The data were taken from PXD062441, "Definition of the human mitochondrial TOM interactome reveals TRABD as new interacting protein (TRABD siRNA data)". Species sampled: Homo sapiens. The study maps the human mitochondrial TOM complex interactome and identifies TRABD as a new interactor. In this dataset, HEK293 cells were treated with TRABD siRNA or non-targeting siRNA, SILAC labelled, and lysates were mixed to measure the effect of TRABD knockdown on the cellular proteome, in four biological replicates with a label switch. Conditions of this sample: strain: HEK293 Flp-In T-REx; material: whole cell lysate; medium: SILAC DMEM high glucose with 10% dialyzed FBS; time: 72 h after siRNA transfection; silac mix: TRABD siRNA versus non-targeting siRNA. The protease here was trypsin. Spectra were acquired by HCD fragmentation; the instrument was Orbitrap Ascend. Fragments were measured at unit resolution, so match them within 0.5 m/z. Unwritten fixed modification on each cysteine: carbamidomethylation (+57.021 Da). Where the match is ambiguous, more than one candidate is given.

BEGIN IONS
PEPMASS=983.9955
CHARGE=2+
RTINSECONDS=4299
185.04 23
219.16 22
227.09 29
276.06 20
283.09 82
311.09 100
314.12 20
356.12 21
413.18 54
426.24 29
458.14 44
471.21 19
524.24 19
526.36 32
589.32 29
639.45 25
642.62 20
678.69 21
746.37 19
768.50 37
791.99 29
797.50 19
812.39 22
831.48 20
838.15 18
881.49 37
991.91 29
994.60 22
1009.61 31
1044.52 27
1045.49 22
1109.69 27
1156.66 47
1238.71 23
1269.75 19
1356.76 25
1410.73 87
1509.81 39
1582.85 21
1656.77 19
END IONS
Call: FYFVGDEDLLEIIGNSK[Label:13C(6)15N(2)] - 0.99
Chemical formula: C85[13C]6H135N17[15N]2O29
Theoretical neutral mass: 1965.9815 Da
Error: -2.6 ppm
Intensity explained: 54%
Bond coverage: 12 of 16
From protein: Cytoplasmic dynein 1 heavy chain 1 (DYNC1H1, Q14204)
Position in protein: 1629-1645
Taxon: Homo sapiens
Precursor neutral mass: 1965.976 Da
Residues whose order the peaks leave open: F1-Y2, G5-D6, N15-K17
Ions assigned: a2 at 283.09, b2 at 311.09, y3 at 356.12, y4 at 413.18, b3 at 458.14, y5 at 526.36, y6 at 639.45, y14-18(2+) at 746.37, y7 at 768.50, y8 at 881.49, y9 at 994.60, y10 at 1109.69, y11 at 1238.71, y13 at 1410.73, y14 at 1509.81, y15 at 1656.77